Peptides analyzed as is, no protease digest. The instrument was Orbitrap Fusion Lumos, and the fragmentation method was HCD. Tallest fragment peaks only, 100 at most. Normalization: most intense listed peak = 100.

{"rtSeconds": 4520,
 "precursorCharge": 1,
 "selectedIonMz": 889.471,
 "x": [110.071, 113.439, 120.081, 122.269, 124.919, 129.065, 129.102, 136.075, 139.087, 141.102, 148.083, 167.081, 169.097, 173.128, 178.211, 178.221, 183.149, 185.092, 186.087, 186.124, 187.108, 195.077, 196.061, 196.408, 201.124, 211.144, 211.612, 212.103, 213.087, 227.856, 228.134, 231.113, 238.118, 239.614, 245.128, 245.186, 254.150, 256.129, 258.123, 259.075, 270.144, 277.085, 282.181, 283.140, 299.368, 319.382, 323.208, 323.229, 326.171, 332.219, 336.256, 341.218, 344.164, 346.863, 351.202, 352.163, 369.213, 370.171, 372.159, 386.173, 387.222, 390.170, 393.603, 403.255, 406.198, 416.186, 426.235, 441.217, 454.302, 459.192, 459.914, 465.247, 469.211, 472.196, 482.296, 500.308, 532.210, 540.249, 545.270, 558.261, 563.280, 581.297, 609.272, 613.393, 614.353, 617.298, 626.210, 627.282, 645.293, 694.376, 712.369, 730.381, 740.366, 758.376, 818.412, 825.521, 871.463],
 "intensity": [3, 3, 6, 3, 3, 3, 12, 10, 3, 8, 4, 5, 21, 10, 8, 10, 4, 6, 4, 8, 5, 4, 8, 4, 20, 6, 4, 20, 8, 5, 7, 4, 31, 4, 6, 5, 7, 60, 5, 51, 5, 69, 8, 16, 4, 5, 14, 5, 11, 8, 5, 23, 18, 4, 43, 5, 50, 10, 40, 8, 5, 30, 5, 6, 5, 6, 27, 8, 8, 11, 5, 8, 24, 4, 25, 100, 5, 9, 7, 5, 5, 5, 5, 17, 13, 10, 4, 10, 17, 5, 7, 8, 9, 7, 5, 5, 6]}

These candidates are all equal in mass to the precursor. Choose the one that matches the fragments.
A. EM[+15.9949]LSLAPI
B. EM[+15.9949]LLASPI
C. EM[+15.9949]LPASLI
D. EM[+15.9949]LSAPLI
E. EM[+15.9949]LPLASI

Best fit: C
Matched b and y ions: 5 for A, 6 for B, 10 for C, 7 for D and 6 for E.

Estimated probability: 99%
Peak assignments: 213.087 b_2-64, 238.118 internal PAS-18, 245.186 y_2, 256.129 internal PAS, 277.085 b_2, 282.181 internal LPA, 326.171 b_3-64, 332.219 y_3, 369.213 internal LPAS, 390.170 b_3, 403.255 y_4, 469.211 b_4-18, 482.296 y_5-18, 500.308 y_5, 540.249 b_5-18, 558.261 b_5, 581.297 b_6-64, 613.393 y_6, 617.298 a_6, 627.282 b_6-18, 645.293 b_6, 694.376 b_7-64, 730.381 a_7, 740.366 b_7-18, 758.376 b_7, 871.463 p-18